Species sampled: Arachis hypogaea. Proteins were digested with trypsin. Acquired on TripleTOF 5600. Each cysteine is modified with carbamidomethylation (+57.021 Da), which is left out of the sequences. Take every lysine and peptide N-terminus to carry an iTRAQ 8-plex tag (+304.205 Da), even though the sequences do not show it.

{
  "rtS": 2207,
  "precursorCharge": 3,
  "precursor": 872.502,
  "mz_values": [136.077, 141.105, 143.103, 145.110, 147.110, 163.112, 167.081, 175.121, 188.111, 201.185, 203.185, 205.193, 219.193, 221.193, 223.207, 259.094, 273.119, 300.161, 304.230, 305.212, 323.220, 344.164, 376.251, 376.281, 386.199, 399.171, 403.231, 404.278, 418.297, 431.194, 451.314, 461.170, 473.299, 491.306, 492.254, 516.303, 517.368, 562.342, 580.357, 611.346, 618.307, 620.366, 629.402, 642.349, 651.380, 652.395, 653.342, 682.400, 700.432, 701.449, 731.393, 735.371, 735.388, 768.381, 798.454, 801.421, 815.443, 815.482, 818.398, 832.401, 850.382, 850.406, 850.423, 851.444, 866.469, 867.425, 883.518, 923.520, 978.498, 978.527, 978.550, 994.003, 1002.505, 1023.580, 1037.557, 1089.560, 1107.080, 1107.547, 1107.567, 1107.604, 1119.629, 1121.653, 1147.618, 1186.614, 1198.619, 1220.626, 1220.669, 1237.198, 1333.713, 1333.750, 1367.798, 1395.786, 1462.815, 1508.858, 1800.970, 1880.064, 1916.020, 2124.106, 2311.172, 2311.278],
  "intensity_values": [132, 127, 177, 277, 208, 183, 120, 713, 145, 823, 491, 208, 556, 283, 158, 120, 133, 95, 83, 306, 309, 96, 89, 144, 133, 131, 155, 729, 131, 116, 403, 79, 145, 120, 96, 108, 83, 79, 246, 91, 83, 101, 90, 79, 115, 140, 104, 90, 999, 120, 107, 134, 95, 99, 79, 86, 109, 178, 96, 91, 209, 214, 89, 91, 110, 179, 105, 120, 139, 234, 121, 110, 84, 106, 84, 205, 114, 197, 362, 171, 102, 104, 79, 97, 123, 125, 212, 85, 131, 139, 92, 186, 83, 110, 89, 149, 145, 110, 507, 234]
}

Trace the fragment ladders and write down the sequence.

The precursor is at m/z 872.502, its charge is 3+, and its neutral mass is 2614.484 Da.

Reading the y ions from the C-terminus, with water plus a proton (19.018) as the start:
y1 175.121: +156.103 = R
y3 403.231: +228.110 = a gap, perhaps D + L/I, or E + V, or M + P
y5 629.402: +226.171 = tentatively L/I + L/I
y6 700.432: +71.030 = A
y8 978.527: +278.095 = a gap, perhaps D + Y, or F + M, or M + M(+15.99)
y9 1107.567: +129.040 = E
y10 1220.669: +113.102 = L/I
y11 1333.750: +113.081 = L/I
Going from the last y ion to the whole peptide (MH+): 1281.74 = a gap (residues unknown)

b ladder as read from the N-terminus, with a proton (1.007) as the base:
b1 404.278: +403.271 = V with the terminal +304.21
b2 491.306: +87.028 = S
b3 620.366: +129.060 = E
b4 735.388: +115.022 = D
b5 850.406: +115.018 = D
b7 1395.786: +545.380 = a gap, perhaps K(+304.21) + L/I
b8 1508.858: +113.072 = L/I
b10 1800.970: +292.112 = a gap, perhaps E + Y

b 850.406 plus y 1333.750 differs from the neutral mass plus two protons by 432.34 = K(+304.21)
b 1800.970 plus y 978.527 differs from the neutral mass plus two protons by 163.00 = Y
b 1800.970 plus y 700.432 differs from the neutral mass plus two protons by 115.10 = D

These singly charged ions give only part of the sequence: VSEDDKLLEYDA[gap 226.171][gap 228.110]R. Read L as L or I.

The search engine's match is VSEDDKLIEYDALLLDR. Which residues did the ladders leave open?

The gap of 226.171 is LL, calculated 226.168.
The gap of 228.110 is LD, calculated 228.111.
Total: 2614.432 Da calculated, 2614.484 Da from the precursor.

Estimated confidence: very strong, 99%
Assignments:
700.432  y6
404.278  b1
175.121  y1
1107.567  y9
305.212  whole tag
978.527  y8
850.406  b5
1220.669  y10
1089.560  y9-H2O
1395.786  b7
403.231  y3
473.299  b2-H2O
1916.020  b11
376.281  a1
1333.750  y11
273.119  y2-NH3
386.199  y3-NH3
136.077  immonium Y
491.306  b2
866.469  p-H2O(3+)
1508.858  b8
883.518  y12(2+)
620.366  b3
735.388  b4
1367.798  a7
832.401  b5-H2O
629.402  y5
1800.970  b10